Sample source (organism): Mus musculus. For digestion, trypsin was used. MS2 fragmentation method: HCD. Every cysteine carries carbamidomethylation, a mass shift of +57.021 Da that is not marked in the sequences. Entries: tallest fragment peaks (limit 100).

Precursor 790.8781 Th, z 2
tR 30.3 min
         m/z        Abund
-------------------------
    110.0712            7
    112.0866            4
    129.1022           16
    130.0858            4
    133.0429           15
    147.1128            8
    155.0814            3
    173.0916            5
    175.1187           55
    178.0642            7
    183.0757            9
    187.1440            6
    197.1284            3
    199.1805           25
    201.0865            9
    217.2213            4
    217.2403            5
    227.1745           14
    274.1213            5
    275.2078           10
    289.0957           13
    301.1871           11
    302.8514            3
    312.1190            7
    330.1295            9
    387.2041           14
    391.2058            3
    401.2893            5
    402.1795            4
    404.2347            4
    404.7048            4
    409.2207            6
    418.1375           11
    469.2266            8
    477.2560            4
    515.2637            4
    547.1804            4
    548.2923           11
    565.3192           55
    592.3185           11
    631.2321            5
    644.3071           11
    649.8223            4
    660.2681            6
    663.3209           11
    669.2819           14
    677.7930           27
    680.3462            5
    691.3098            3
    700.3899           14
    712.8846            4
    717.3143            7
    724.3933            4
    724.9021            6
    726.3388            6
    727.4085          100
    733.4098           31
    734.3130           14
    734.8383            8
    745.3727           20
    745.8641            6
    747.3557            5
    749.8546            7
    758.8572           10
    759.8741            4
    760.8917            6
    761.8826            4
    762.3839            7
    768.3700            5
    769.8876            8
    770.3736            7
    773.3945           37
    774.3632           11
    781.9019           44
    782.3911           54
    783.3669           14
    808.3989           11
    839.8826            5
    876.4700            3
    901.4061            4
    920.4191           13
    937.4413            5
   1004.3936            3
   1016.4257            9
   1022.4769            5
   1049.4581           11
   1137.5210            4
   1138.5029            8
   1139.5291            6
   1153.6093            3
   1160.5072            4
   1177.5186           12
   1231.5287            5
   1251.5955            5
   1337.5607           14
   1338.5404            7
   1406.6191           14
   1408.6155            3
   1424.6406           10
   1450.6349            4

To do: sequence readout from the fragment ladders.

With a charge of 2+, the precursor at m/z 790.8781 amounts to 1579.742 Da as a neutral molecule.

y series from the C-terminal end, starting value H2O + H+ (19.018):
y1 175.1187: +156.1009 = R
y(n) 565.3192: +390.2005 = a stretch that the mass alone does not identify
y(n) 680.3462: +115.0270 = D
y(n) 808.3989: +128.0527 = Q
y(n) 937.4413: +129.0424 = E
Whole peptide (MH+) minus the last y ion: 643.31 = a stretch that the mass alone does not identify

b series, read from the N-terminus, beginning at a proton (1.007):
b2 227.1745: +226.1672 = possibly L/I + L/I
b3 387.2041: +160.0296 = C(+57.02)
b4 515.2637: +128.0596 = Q
b5 644.3071: +129.0434 = E
b7 901.4061: +257.0990 = maybe A + W, or C(+57.02) + P, or E + Q; order not shown
b8 1016.4257: +115.0196 = D
b(n) 1406.6191: +390.1934 = a stretch that the mass alone does not identify
From the last b ion up to MH+ less water: 156.12 = R

Combined: (226.1672 Da)CQEEQD(390.1934 Da)R. These steps give only the mass of each gap.

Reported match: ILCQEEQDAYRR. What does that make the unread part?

Gap 226.1672 -> IL (226.168)
Gap 390.1934 -> AYR (390.202)
The peptide's calculated mass is 1579.741 Da.

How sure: 0.99
Ions assigned: 565.3192 y4+, 175.1187 y1+, 677.7930 y10++, 199.1805 a2+, 133.0429 imm(C(cam)), 669.2819 y10-NH3++, 387.2041 b3+, 227.1745 b2+, 1406.6191 b11+, 1337.5607 y10-NH3+, 920.4191 y7-NH3+, 1177.5186 y9-NH3+, 418.1375 int. CQE, 1049.4581 y8-NH3+, 808.3989 y6+, 663.3209 y5-NH3+, 548.2923 y4-NH3+, 644.3071 b5+, 1016.4257 b8+, 469.2266 y7++, 937.4413 y7+, 680.3462 y5+, 515.2637 b4+, 477.2560 y3-NH3+, 1450.6349 y11-NH3+, 404.7048 y6++, 402.1795 int. LCQ, 901.4061 b7+, 112.0866 imm(R-NH3), 547.1804 int. CQEE, 391.2058 int. AYR